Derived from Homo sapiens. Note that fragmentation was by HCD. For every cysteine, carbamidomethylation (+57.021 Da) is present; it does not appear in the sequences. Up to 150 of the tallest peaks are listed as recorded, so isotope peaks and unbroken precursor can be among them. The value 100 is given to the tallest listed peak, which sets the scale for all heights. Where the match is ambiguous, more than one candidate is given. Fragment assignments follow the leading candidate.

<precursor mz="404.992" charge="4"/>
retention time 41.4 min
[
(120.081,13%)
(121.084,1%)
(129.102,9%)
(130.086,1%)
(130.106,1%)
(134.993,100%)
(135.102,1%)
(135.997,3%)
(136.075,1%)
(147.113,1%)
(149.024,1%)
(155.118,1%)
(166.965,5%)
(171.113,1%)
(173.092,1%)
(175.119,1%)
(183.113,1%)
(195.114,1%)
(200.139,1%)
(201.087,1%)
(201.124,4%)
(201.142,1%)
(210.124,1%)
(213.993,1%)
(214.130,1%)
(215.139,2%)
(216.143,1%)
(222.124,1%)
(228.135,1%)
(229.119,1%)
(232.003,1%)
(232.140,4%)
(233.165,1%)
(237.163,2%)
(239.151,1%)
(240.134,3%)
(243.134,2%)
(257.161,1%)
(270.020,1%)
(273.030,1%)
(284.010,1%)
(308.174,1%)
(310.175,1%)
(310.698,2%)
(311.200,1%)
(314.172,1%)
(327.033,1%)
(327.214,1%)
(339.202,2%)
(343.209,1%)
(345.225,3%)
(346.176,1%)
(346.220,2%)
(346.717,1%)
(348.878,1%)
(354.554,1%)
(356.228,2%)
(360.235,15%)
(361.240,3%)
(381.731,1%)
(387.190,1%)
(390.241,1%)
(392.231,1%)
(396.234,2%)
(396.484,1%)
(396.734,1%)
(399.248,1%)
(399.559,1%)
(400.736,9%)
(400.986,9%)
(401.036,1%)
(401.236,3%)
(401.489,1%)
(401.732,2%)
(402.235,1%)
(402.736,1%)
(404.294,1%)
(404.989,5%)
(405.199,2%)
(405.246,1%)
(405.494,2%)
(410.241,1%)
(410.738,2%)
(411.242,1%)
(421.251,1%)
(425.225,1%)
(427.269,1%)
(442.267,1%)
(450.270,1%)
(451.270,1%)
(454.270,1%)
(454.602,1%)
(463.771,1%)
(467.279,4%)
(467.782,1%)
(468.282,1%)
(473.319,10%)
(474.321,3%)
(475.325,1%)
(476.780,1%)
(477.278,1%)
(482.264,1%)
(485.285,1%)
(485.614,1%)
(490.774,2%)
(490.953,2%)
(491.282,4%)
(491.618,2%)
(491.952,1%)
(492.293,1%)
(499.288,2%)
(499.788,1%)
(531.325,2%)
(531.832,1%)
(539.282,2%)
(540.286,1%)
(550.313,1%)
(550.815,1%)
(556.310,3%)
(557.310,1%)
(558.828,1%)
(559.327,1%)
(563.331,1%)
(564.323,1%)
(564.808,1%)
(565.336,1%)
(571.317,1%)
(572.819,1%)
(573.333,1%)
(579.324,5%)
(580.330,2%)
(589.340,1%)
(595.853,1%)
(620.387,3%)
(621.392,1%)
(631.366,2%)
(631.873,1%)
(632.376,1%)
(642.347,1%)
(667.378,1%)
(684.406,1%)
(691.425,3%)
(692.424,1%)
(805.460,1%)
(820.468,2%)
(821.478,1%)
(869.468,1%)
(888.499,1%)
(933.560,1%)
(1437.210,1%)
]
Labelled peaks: 147.113 [y1 +K] | 360.235 [y3 +GR] | 473.319 [y4 +L] | 237.163 [y4++] | 620.387 [y5 +F] | 310.698 [y5++] | 691.425 [y6 +A] | 346.220 [y6++] | 820.468 [y7 +E] | 410.738 [y7++] | 933.560 [y8 +L] | 467.279 [y8++] | 531.325 [y9++ +K] | 354.554 [y9+++] | 595.853 [y10++ +E] | 631.366 [y11++ +A] | 421.251 [y11+++] | 454.270 [y12+++ +V] | 257.161 [b2 +KQ] | 356.228 [b3 +V] | 427.269 [b4 +A] | 556.310 [b5 +E] | 684.406 [b6 +K] | 399.248 [b7++ +L] | 463.771 [b8++ +E] | 499.288 [b9++ +A] | 572.819 [b10++ +F] | 490.953 [b13+++ +LGR] | 129.102 [y1-H2O] | 130.086 [y1-NH3] | 343.209 [y3-NH3] | 401.732 [y7-H2O++] | 239.151 [b2-H2O] | 240.134 [b2-NH3] | 120.081 [b2-H2O++] | 339.202 [b3-NH3] | 410.241 [b4-NH3] | 539.282 [b5-NH3] | 667.378 [b6-NH3] | 390.241 [b7-H2O++] | 490.774 [b9-NH3++] | 400.736 [precursor-NH3++++] | 314.172 [internal-LEA] | 327.214 [internal-LGR] | 442.267 [internal-AEKL] | 130.106 [y1-H2O 13C] | 311.200 [y5++ 13C] | 361.240 [y3 13C] | 400.986 [precursor-NH3++++ 13C] | 401.236 [precursor-NH3++++ 13C2] | 401.489 [precursor-NH3++++ 13C3] | 402.235 [y7-H2O++ 13C] | 402.736 [y7-H2O++ 13C2] | 411.242 [y7++ 13C] | 454.602 [y12+++ 13C] | 467.782 [y8++ 13C] | 468.282 [y8++ 13C2] | 474.321 [y4 13C] | 475.325 [y4 13C2] | 499.788 [b9++ 13C] | 531.832 [y9++ 13C] | 540.286 [b5-NH3 13C] | 557.310 [b5 13C] | 621.392 [y5 13C] | 631.873 [y11++ 13C] | 632.376 [y11++ 13C2] | 692.424 [y6 13C] | 821.478 [y7 13C]
Proposed peptide: KQVAEKLEAFLGRK
ID confidence: firm, 99%
Mods: none
Monoisotopic mass: 1615.9410 Da
Matched intensity: 45%
Bonds covered: 11 of 13
Neutral mass: 1615.939 Da
Order taken from the database: K1-Q2, G12-R13